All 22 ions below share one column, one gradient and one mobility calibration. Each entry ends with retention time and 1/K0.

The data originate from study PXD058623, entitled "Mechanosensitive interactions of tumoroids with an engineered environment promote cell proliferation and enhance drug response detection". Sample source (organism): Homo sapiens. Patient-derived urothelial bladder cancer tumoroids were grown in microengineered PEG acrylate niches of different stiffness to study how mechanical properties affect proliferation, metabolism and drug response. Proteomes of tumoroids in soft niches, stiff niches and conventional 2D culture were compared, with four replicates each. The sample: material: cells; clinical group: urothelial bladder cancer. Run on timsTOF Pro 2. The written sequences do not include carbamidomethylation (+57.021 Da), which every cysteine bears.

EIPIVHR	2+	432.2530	13.5	0.761
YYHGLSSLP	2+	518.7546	25.4	0.838
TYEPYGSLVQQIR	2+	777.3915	31.2	1.002
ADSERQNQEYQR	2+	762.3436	4.9	0.947
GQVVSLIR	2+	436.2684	21.9	0.775
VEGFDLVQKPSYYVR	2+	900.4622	29.8	1.103
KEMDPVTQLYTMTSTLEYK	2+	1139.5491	38.9	1.215
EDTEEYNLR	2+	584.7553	13.4	0.852
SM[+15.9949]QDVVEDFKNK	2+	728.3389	15.4	0.979
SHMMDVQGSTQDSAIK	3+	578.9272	13.5	0.836
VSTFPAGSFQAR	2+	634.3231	23.1	0.918
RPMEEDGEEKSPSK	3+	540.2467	5.1	0.807
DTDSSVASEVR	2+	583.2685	11.9	0.836
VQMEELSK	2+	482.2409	13.6	0.769
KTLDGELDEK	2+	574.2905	10.1	0.869
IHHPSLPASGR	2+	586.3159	8.6	0.882
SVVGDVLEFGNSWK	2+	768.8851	39.7	0.986
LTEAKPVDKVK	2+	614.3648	6.3	0.876
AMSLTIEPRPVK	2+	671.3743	21.7	0.959
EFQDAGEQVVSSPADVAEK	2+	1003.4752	22.9	1.110
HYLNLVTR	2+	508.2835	16.3	0.832
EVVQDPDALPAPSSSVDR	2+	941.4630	22.0	1.070